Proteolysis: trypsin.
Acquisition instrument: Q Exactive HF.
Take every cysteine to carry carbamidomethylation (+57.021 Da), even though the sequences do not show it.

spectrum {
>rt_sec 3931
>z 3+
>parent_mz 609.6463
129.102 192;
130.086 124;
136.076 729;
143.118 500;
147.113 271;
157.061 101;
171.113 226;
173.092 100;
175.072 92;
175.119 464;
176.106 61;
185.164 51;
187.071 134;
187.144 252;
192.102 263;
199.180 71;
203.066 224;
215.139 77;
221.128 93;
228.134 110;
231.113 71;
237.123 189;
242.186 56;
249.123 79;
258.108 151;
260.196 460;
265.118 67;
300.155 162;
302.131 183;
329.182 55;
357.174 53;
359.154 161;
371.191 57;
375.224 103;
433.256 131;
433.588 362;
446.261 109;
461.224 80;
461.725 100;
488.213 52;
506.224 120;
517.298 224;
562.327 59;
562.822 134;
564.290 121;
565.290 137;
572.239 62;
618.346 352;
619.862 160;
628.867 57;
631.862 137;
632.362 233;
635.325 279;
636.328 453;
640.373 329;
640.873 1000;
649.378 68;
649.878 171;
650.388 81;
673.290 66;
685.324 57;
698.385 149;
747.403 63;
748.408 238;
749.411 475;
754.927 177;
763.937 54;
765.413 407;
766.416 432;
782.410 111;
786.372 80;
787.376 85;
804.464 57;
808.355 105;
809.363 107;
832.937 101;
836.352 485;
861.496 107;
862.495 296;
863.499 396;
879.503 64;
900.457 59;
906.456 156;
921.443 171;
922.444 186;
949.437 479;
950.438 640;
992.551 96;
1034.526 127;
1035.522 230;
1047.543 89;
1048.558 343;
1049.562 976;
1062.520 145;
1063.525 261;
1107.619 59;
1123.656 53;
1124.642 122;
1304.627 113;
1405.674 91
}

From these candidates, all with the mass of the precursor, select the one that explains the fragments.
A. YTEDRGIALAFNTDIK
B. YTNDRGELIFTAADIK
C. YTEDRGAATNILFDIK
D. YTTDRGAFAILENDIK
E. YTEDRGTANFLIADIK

Selected: B, YTNDRGELIFTAADIK. Matching the b and y ions to the spectrum gives 5 for A, 11 for B, 5 for C, 4 for D and 5 for E.

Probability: 99%
Assignments: 129.10 is y1-18 | 130.09 is y1-17 | 136.08 is immonium Y | 147.11 is y1 | 237.12 is a2 | 242.19 is y2-18 | 258.11 is int. AAD | 260.20 is y2 | 265.12 is b2 | 300.16 is int. GEL | 359.15 is int. TAAD | 371.19 is int. AADI | 375.22 is y3 | 446.26 is y4 | 517.30 is y5 | 618.35 is y6 | 747.40 is y7-18 | 765.41 is y7 | 808.36 is a7 | 809.36 is a7 M+1 | 836.35 is b7 | 921.44 is a8 | 922.44 is a8 M+1 | 949.44 is b8 | 1034.53 is a9 | 1062.52 is b9